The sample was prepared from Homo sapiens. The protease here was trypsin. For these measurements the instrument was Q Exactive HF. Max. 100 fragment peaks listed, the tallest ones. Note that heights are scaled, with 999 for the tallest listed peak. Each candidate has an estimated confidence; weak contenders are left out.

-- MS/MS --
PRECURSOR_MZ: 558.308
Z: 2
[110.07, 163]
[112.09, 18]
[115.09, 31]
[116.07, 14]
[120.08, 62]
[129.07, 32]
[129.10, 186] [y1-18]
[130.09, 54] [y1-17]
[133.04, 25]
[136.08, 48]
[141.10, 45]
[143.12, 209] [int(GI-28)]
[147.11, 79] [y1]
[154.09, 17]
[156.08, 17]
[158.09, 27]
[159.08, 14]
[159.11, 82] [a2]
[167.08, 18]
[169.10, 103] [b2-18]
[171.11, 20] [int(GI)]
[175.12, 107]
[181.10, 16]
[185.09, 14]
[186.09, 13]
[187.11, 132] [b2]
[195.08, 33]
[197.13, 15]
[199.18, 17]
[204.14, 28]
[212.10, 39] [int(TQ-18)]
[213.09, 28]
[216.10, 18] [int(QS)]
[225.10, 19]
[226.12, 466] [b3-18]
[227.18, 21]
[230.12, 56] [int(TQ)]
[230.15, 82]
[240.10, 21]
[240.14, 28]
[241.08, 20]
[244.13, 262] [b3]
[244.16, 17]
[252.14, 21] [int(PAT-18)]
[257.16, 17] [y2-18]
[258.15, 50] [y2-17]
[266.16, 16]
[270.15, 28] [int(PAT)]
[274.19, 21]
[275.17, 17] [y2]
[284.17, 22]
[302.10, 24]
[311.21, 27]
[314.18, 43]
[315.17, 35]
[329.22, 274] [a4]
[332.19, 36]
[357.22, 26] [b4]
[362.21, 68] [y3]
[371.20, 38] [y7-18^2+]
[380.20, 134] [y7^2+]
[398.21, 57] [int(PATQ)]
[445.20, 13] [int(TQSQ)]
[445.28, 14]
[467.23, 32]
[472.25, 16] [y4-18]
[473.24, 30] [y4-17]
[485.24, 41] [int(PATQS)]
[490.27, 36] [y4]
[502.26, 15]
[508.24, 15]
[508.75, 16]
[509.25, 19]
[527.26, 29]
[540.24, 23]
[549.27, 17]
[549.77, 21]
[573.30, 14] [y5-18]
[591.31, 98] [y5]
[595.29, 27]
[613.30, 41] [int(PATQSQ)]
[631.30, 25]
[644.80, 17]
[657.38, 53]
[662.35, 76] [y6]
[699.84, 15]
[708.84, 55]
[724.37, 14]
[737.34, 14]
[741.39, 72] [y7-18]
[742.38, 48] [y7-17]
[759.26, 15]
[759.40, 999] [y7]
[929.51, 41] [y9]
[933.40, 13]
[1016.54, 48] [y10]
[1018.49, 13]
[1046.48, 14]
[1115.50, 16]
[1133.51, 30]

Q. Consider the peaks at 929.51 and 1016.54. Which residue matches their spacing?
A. The two peaks differ by 87.03; this matches serine (S), residue mass 87.03.

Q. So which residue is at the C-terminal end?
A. Lysine (K).

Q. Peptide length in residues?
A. The peptide has 11 residues.

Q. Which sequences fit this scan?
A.
* VSGIPATQSQK | high, 99%